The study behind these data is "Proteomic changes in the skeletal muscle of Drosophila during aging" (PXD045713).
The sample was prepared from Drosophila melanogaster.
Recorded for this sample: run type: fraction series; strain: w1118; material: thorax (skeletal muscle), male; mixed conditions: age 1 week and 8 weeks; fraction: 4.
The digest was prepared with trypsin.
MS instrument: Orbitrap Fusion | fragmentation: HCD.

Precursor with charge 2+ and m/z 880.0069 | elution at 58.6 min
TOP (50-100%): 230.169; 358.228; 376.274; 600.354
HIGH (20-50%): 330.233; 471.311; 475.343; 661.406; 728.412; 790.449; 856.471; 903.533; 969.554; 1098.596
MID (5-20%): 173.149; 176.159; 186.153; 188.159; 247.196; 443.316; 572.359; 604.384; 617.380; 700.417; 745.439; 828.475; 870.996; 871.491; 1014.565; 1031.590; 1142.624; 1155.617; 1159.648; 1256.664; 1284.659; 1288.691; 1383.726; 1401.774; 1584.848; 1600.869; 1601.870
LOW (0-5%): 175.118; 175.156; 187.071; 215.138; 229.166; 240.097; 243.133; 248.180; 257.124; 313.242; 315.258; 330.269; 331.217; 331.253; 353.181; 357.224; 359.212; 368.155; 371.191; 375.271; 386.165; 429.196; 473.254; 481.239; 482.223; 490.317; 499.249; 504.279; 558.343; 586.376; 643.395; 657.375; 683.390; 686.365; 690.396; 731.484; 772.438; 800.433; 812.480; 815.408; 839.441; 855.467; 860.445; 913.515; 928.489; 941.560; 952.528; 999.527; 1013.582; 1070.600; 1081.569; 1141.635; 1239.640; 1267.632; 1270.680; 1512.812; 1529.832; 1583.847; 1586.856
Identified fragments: 376.27 = y1, 475.34 = y2, 604.38 = y3, 661.41 = y4, 790.45 = y5, 903.53 = y6, 1031.59 = y7, 1159.65 = y8, 1288.69 = y9, 1401.77 = y10, 358.23 = b1, 471.31 = b2, 600.35 = b3, 728.41 = b4, 856.47 = b5, 969.55 = b6, 1098.60 = b7, 1155.62 = b8, 1284.66 = b9, 1383.73 = b10, 586.38 = y3-H2O, 643.40 = y4-H2O, 772.44 = y5-H2O, 1013.58 = y7-H2O, 1014.57 = y7-NH3, 1141.64 = y8-H2O, 1142.62 = y8-NH3, 1270.68 = y9-H2O, 839.44 = b5-NH3, 952.53 = b6-NH3, 1081.57 = b7-NH3, 1267.63 = b9-NH3, 330.23 = a1, 443.32 = a2, 572.36 = a3, 700.42 = a4, 828.48 = a5, 941.56 = a6, 1070.60 = a7, 1256.66 = a9, 871.00 = p-H2O++, 871.49 = p-NH3++, 187.07 = int. EG, 215.14 = int. LE-CO, 243.13 = int. LE, 257.12 = int. QQ, 353.18 = int. LEQ-H2O, 368.16 = int. EQQ-H2O, 371.19 = int. LEQ, 386.17 = int. EQQ, 429.20 = int. LEGE, 499.25 = int. LEQQ, 230.17 = cleaved tag
Assignment: [TMT6plex]-QLEQQLEGEVK[TMT6plex]
Certainty: probable, 90%
Other candidates: nothing close
Share of listed intensity explained: 83% | Backbone bonds with an ion: 10 of 10 | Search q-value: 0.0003 | Observed mass: 1757.999 Da